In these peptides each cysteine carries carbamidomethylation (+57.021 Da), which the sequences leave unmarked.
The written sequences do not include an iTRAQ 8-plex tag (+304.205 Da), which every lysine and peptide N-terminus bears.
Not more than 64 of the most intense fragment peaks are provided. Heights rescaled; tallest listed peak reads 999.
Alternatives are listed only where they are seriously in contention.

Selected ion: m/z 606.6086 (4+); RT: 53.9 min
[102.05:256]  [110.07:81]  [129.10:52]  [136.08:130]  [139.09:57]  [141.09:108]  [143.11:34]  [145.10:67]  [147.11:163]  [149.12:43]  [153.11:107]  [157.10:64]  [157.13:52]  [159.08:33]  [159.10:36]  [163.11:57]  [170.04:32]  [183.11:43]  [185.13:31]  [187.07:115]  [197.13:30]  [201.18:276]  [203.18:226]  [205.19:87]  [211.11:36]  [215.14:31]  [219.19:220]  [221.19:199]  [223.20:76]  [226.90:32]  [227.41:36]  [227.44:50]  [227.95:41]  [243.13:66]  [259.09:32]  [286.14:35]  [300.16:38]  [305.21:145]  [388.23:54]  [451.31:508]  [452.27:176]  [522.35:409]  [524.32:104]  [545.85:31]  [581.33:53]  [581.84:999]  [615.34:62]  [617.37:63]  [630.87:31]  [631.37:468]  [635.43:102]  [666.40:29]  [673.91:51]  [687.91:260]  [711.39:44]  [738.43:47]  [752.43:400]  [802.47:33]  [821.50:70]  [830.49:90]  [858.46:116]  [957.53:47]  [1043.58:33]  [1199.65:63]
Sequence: FYKDVLEVGELAK
Confidence: confident, 99%
Molecular formula: C92[13C]21H183N24[15N]3O30 | Error: -7.7 ppm | Matched intensity: 61% | Backbone bonds with an ion: 11 of 12 | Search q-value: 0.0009 | Order not shown by the fragments: F1-Y2
Ion assignments: 102.05 imm E; 129.10 internal VG-CO; 136.08 imm Y; 157.10 internal VG; 157.13 internal LA-CO; 159.08 internal GE-CO; 185.13 internal LA; 187.07 internal GE; 286.14 internal EVG; 305.21 tag ion; 451.31 y1; 452.27 y6-NH3^2+; 522.35 y2; 524.32 b3^2+; 581.84 b4^2+; 615.34 b2; 631.37 b5^2+; 635.43 y3; 687.91 b6^2+; 711.39 internal YKD; 752.43 b7^2+; 821.50 y5; 830.49 b9^2+

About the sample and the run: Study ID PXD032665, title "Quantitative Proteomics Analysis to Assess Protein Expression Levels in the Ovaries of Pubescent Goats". Organism(s): Capra hircus. Sample details: strain: Anhui white goat; material: ovary; itraq mix: prepubertal and pubertal ovaries. Proteins were digested with trypsin. Measured on Q Exactive HF.